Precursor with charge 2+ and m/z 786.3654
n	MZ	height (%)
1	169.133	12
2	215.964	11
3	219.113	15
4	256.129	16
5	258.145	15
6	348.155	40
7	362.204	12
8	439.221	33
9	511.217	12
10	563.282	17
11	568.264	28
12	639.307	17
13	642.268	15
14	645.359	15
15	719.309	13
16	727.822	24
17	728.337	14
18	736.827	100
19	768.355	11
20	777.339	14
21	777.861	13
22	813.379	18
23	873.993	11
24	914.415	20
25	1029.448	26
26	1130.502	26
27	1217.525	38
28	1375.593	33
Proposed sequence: VPGTSTDTSYSNSQK
ID confidence: confident
PTMs: none | Matched intensity: 60% | Order taken from the database: G3-T4, S9-Y10, S11-N12, S13-K15
Ions assigned: 169.133 (a2); 256.129 (PGT internal); 258.145 (y2-NH3); 362.204 (y3); 563.282 (y5); 727.822 (y14-H2O++); 736.827 (y14++); 777.861 (parent-NH3++); 813.379 (y7); 914.415 (y8); 1029.448 (y9); 1130.502 (y10); 1217.525 (y11); 1375.593 (y13)

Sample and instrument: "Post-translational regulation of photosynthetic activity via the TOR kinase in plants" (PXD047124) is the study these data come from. In terms of species, the sample is from Nicotiana benthamiana. Agroinfiltrated leaves; biotin-labelled proteins enriched on streptavidin beads, or GFP-fusions immunoprecipitated with anti-GFP nanobody beads; on-bead or S-trap trypsin digestion; C18 nanoLC, Q Exactive Plus positive mode, top-10 DDA. The sample: material: leaf; treatment: biotin labelling; time: 30 min; extract: streptavidin enrichment of biotinylated proteins. Protein cleavage by trypsin. The fragmentation method was HCD.